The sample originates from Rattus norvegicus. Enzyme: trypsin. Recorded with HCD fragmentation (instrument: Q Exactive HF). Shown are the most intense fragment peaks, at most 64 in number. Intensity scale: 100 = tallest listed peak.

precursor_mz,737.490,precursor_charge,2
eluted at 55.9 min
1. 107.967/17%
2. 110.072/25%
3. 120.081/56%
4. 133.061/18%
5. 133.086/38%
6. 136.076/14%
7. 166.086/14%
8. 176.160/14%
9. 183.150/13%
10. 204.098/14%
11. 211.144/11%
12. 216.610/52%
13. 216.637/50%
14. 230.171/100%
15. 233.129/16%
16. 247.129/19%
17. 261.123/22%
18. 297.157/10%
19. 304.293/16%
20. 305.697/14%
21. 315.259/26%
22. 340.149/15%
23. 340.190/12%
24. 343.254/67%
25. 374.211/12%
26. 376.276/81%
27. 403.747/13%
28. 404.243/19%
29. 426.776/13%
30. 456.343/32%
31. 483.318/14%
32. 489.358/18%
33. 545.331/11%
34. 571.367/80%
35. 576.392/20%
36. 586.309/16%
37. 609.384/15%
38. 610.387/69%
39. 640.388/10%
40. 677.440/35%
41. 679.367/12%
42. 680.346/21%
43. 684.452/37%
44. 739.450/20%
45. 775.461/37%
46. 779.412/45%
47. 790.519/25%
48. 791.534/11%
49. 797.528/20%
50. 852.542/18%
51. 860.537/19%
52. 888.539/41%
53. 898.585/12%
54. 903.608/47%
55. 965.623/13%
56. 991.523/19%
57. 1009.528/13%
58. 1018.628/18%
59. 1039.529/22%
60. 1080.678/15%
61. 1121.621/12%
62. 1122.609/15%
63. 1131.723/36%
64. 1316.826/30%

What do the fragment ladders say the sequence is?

The neutral mass calculated from the precursor m/z 737.490 and charge 2+ is 1472.965 Da.

y ladder as read from the C-terminus, with water plus a proton (19.018) as the base:
y1 376.276: +357.258 = K(+229.16)
y2 489.358: +113.082 = L/I
y3 576.392: +87.034 = S
y4 677.440: +101.048 = T
y5 790.519: +113.079 = L/I
y6 903.608: +113.089 = L/I
y7 1018.628: +115.020 = D
y8 1131.723: +113.095 = L/I
Subtracting the last y ion from MH+: 342.25 = L/I with the terminal +229.16

b ladder from the N-terminus, baseline proton = 1.007:
b1 343.254: +342.247 = L/I with the terminal +229.16
b2 456.343: +113.089 = L/I
b3 571.367: +115.024 = D
b4 684.452: +113.085 = L/I
b5 797.528: +113.076 = L/I
b6 898.585: +101.057 = T
Difference between MH+ less water and the last b ion: 557.38 = an unread stretch

Result: (+229.16)-ILDIITSLK(+229.16), 1472.958 Da (calculated). Note that the steps do not separate L from I.

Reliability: 99%
Fragment assignments:
y1	376.276
y2	489.358
y3	576.392
y4	677.440
y5	790.519
y6	903.608
y7	1018.628
y8	1131.723
b1	343.254
b2	456.343
b3	571.367
b4	684.452
b5	797.528
b6	898.585
b8-H2O	1080.678
a1	315.259
tag ion	230.171